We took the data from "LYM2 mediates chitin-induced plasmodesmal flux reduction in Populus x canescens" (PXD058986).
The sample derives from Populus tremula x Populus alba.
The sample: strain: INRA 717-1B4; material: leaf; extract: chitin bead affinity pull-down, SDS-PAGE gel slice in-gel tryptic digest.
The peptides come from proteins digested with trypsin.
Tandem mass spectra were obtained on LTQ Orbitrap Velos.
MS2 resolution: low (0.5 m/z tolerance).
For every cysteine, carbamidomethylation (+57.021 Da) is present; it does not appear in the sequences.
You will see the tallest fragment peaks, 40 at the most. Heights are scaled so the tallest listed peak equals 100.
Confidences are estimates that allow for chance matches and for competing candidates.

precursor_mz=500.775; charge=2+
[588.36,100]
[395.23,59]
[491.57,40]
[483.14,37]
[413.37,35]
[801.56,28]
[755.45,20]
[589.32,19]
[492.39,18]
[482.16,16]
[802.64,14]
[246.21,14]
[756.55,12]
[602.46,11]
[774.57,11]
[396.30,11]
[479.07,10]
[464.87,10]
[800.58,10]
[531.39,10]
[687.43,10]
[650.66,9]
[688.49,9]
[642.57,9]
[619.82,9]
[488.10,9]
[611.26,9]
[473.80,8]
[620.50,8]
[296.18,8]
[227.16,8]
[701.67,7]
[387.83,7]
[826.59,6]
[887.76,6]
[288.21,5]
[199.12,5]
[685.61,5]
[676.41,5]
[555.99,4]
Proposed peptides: {"(fo)-VVSVGDGIAR": "fair, 75%", "VVS(fo)VGDGIAR": "speculative, 10%"}
These differ only in where the modification sits.
Precursor neutral mass: 999.535 Da
Peak identities, assuming the first:
y6 588.36
b4-H2O 395.23
p-H2O++ 491.57
b4 413.37
b8 755.45
y6 iso1 589.32
y2 246.21
b8 iso1 756.55
y8 774.57
b4-H2O iso1 396.30
y5 531.39
y7 687.43
b3-H2O 296.18
b2 227.16
y8++ 387.83
b9 826.59
a2 199.12